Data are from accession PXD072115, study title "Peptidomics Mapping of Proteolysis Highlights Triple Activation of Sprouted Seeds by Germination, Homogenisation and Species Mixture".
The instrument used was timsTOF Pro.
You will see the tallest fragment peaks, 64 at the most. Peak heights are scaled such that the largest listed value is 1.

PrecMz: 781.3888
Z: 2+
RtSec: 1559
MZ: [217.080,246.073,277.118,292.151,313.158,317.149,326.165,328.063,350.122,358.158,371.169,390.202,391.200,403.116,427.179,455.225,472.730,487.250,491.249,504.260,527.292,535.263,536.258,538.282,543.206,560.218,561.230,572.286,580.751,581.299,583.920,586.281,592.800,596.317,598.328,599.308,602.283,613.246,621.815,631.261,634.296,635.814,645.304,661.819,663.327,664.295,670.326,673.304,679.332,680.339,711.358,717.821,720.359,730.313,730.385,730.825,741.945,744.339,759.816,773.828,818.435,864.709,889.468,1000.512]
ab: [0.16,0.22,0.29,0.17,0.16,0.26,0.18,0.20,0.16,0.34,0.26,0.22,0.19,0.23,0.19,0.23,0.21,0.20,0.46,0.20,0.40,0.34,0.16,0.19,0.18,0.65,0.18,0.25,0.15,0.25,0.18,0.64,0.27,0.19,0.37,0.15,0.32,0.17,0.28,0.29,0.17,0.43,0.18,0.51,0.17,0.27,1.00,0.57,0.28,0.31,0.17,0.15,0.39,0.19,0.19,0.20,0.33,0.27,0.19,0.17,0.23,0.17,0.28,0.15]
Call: EDISDIAKNQGVSVS (99%)
Matched intensity: 34%
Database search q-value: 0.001
From protein: Late embryogenesis abundant protein D-34-like (LOC101501996, A0A1S2XXH2)
Protein positions: 81-95
Peptide ends: one end was not made by the enzyme
Order not fixed by the main ion series: E1-I3, S4-D5, K8-G11, V14-S15
Annotation: a2 217.080 | y3 292.151 | b3 358.158 | b4-H2O 427.179 | b5 560.218 | b11(2+) 586.281 | b12(2+) 635.814 | a6 645.304 | b13-H2O(2+) 670.326 | b6 673.304 | b13(2+) 679.332 | b14-NH3(2+) 720.359 | b7 744.339 | y8 818.435 | y9 889.468